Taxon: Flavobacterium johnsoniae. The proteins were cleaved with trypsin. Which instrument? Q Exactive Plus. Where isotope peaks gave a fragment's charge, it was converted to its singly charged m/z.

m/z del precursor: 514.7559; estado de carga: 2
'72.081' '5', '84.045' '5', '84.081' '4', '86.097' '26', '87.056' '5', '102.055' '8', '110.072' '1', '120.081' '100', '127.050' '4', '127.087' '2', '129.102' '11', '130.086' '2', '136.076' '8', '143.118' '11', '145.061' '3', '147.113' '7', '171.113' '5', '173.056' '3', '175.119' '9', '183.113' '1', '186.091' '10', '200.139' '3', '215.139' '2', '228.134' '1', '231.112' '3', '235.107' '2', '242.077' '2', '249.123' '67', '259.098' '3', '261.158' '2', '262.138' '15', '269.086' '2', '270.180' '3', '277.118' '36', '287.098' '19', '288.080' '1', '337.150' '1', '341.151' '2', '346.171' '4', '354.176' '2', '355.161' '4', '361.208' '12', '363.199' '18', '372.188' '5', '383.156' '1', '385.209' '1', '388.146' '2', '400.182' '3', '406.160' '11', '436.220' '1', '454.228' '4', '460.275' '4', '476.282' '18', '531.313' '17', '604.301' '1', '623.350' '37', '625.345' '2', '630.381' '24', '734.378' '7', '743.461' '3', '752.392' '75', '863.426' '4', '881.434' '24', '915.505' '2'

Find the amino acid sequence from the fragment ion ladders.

Taking the precursor at m/z 514.7559 with its charge of 2+, we get a neutral mass of 1027.497 Da.

y ions, from the C-terminus, starting at water plus a proton (19.018):
y1 175.119: +156.101 = R
y3 363.199: +188.080 = possibly G + M, or S + T
y4 476.282: +113.083 = L/I
y5 623.350: +147.068 = F
y6 752.392: +129.042 = E
y7 881.434: +129.042 = E
Intact peptide (MH+) less the final y ion: 147.07 = F

Starting from a proton (1.007), the b series reads from the N-terminus:
b2 277.118: +276.111 = possibly E + F
b3 406.160: +129.042 = E

Reading, N- to C-terminus: FEEFL{188.080}R (unresolved stretches are given as masses). Leu and Ile weigh the same, so both are written L.

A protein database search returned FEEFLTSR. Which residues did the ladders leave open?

TS accounts for the 188.080 gap (calc. 188.080).
The peptide's calculated mass is 1027.497 Da.

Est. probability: 99%
Fragment assignments:
mz,ion
84.045,Imm-E-H2O
86.097,Imm-L/I
102.055,Imm-E
120.081,Imm-F
175.119,y1
215.139,int LT
249.123,a2
261.158,int FL
277.118,b2
346.171,y3-NH3
363.199,y3
388.146,b3-H2O
406.160,b3
476.282,y4
623.350,y5
734.378,y6-H2O
752.392,y6
863.426,y7-H2O
881.434,y7